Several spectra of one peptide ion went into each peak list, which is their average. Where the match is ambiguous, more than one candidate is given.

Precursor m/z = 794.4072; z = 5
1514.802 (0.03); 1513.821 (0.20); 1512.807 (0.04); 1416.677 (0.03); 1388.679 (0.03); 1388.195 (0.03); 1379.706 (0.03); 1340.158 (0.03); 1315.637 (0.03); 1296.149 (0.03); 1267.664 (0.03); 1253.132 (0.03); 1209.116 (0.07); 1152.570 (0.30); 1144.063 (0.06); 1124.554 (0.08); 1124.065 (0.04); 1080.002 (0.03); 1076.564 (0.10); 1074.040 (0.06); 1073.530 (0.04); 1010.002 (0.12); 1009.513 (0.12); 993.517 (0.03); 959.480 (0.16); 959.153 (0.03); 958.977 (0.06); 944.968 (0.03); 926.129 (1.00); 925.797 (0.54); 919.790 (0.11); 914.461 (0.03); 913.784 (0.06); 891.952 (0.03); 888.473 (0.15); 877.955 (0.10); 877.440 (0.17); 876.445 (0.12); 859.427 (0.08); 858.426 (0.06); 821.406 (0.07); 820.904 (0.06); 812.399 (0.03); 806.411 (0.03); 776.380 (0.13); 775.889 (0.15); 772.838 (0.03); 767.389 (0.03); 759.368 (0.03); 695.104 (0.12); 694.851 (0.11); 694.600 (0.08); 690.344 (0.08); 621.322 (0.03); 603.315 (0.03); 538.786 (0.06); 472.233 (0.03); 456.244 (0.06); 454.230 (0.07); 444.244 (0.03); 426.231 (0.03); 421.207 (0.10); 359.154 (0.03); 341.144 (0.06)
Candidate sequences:
  SGLYSLSSVVTVPSSSLGTQTYIC[Carbamidomethyl]NVNHKPSNTKVDK (0.90)
Mods: carbamidomethylation on C24
Formula: C171H279N47O59S
Calculated mass: 3966.9997 Da
Matched intensity: 67%
Fragment ions:
888.473 y(8)
1267.664 y(11)
456.244 y(12)+++
820.904 y(14)++
877.440 y(15)++
958.977 y(16)++
1009.513 y(17)++
1073.530 y(18)++
1124.065 y(19)++
1152.570 y(20)++
1209.116 y(21)++
806.411 y(21)+++
1296.149 y(23)++
1388.195 y(25)++
925.797 y(25)+++
421.207 b(4)
621.322 b(6)
993.517 b(10)
812.399 y(14)-NH3++
1144.063 y(20)-NH3++
1379.706 y(25)-NH3++
603.315 b(6)-H2O
690.344 b(7)-H2O
876.445 b(9)-H2O
1076.564 b(11)-H2O
359.154 internal PSSS
444.244 internal TKVD
472.233 internal PSSSL
821.406 y(14)++ isotope
877.955 y(15)++ isotope
926.129 y(25)+++ isotope
1010.002 y(17)++ isotope
1074.040 y(18)++ isotope
1124.554 y(19)++ isotope
1388.679 y(25)++ isotope

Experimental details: The fragmentation method was HCD.